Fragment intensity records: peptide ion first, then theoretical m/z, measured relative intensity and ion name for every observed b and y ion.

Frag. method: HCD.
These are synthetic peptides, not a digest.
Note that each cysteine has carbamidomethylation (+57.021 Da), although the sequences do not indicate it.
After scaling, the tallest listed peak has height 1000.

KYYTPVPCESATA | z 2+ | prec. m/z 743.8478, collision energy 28
1) 191.103[480] <y2>
2) 262.140[30] <y3>
3) 292.166[30] <b2>
4) 349.172[10] <y4>
5) 455.229[110] <b3>
6) 478.214[10] <y5>
7) 505.244[10] <b8++>
8) 556.277[230] <b4>
9) 569.766[20] <b9++>
10) 613.282[40] <b10++>
11) 638.245[20] <y6>
12) 648.800[40] <b11++>
13) 653.329[20] <b5>
14) 699.324[70] <b12++>
15) 735.298[690] <y7>
16) 752.398[1000] <b6>
17) 849.451[30] <b7>
18) 931.419[90] <y9>
19) 1009.481[40] <b8>
20) 1032.467[50] <y10>
21) 1138.524[90] <b9>
22) 1225.556[60] <b10>
23) 1296.593[170] <b11>

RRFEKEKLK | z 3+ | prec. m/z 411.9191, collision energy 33
1) 147.113[490] <y1>
2) 260.197[100] <y2>
3) 295.164[100] <b4++>
4) 359.211[200] <b5++>
5) 423.733[200] <b6++>
6) 487.780[1000] <b7++>
7) 544.322[590] <b8++>
8) 589.320[80] <b4>

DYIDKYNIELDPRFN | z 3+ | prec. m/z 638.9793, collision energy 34
1) 133.061[20] <y1>
2) 267.145[40] <y4++>
3) 279.098[150] <b2>
4) 392.182[20] <b3>
5) 502.264[20] <y8++>
6) 507.209[10] <b4>
7) 533.283[1000] <y4>
8) 634.314[50] <b10++>
9) 648.310[40] <y5>
10) 761.394[50] <y6>
11) 762.378[30] <y12++>
12) 798.367[30] <b6>
13) 818.920[20] <y13++>
14) 890.437[60] <y7>
15) 912.410[70] <b7>
16) 1003.521[10] <y8>
17) 1025.494[20] <b8>
18) 1117.564[10] <y9>

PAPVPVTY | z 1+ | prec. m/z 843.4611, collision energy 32
1) 169.097[420] <b2>
2) 182.081[30] <y1>
3) 266.150[530] <b3>
4) 283.129[450] <y2>
5) 365.218[480] <b4>
6) 382.197[30] <y3>
7) 462.271[80] <b5>
8) 479.250[1000] <y4>
9) 561.340[70] <b6>
10) 578.318[30] <y5>
11) 662.387[30] <b7>
12) 675.371[170] <y6>
13) 746.408[40] <y7>